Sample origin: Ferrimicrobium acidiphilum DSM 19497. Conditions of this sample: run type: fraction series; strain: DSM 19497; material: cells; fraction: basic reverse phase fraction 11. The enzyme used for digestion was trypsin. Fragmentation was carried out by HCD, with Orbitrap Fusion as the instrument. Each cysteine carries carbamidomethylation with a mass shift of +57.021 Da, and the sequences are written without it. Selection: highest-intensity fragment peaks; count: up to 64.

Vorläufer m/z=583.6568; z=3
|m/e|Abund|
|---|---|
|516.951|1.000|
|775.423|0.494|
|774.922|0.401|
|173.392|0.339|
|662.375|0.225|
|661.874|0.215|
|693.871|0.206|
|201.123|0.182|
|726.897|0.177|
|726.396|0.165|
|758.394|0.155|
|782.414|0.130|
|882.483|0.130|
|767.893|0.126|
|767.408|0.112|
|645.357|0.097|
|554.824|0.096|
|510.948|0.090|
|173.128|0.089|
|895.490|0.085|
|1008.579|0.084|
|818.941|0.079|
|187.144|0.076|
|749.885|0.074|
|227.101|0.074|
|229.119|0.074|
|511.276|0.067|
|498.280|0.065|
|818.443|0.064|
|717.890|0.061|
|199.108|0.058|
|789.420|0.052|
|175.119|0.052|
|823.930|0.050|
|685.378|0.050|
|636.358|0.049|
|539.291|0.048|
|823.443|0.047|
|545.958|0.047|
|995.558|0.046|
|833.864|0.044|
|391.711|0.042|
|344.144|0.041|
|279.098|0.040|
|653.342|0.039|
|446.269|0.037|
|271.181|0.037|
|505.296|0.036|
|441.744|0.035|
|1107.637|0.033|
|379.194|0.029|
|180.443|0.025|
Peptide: LSPESQVLLHELIDR - firm
Mods: none
Theoretical neutral mass: 1747.9468 Da
Precursor error: +1.0 ppm
Explained intensity: 60%
Observed mass: 1747.949 Da
Order not shown by the fragments: S5-V7, E11-D14
Assignments: a2 at 173.128, y1 at 175.119, b2 at 201.123, y6^2+ at 391.711, y13^3+ at 516.951, y14^3+ at 545.958, y5 at 645.357, y11^2+ at 661.874, y11^2+ iso1 at 662.375, y12-NH3^2+ at 717.890, y12^2+ at 726.396, y12^2+ iso1 at 726.897, y13^2+ at 774.922, y13^2+ iso1 at 775.423, y6 at 782.414, y14^2+ at 818.443, y14^2+ iso1 at 818.941, y7 at 895.490, y8 at 1008.579